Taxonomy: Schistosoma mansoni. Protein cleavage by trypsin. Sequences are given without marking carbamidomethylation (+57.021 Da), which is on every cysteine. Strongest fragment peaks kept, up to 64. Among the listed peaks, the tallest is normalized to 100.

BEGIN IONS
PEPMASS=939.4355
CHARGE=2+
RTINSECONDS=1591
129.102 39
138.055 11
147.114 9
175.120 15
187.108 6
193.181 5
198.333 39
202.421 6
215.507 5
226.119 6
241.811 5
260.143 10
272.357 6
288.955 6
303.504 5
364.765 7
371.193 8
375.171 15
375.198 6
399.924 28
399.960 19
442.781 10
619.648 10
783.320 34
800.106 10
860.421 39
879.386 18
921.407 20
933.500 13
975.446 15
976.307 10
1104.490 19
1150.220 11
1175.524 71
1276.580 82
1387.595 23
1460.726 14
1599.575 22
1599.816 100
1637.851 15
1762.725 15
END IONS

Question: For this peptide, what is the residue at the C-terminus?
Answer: Arginine, symbol R.

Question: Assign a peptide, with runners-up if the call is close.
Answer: MKDVQTAEDAQTAANER
Confidence in the match: near certain
Other possibilities: nothing close

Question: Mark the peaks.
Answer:
m/z 1276.580: y12
m/z 1175.524: y11
m/z 860.421: y8
m/z 1387.595: y13-NH3
m/z 1104.490: y10
m/z 375.171: b3
m/z 175.120: y1
m/z 975.446: y9
m/z 260.143: b2

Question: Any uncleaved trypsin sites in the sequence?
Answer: 1; cleavage was missed after K2.

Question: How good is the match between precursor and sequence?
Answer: The error is -1.1 ppm relative to the theoretical m/z of 939.4365.

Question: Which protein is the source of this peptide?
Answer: Sorting nexin (A0A5K4E8I5), residues 350 to 366 (not unique: other genes encoding it, 1).

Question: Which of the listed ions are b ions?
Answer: b2 and b3.